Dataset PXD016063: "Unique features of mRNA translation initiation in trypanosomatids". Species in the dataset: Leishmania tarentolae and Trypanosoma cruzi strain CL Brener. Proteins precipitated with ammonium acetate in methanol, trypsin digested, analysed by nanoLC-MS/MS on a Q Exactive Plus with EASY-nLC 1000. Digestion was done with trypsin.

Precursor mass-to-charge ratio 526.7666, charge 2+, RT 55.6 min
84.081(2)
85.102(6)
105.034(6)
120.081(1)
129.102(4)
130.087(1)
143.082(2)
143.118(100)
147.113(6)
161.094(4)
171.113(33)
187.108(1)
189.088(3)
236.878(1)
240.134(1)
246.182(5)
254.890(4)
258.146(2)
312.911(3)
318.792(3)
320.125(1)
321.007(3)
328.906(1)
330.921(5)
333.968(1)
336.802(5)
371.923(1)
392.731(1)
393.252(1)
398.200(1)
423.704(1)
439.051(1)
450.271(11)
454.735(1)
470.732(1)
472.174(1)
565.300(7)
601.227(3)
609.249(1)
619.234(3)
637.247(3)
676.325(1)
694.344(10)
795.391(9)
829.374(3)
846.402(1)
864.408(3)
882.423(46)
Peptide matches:
#1 AVSTEDGFVK [0.99]
Elemental formula: C46H73N11O17
Calculated mass: 1051.5186 Da
Share of listed intensity explained: 80%
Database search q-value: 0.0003
Fragment matches: immonium K-NH3 (84.081); immonium F (120.081); y1-H2O (129.102); y1-NH3 (130.087); a2 (143.118); y1 (147.113); internal ST-CO (161.094); b2 (171.113); internal VS (187.108); internal ST (189.088); b3-H2O (240.134); y2 (246.182); b3 (258.146); internal DGF (320.125); y3 (393.252); y7^2+ (398.200); y4 (450.271); y5 (565.300); y6 (694.344); y7 (795.391); y8-H2O (864.408); y8 (882.423)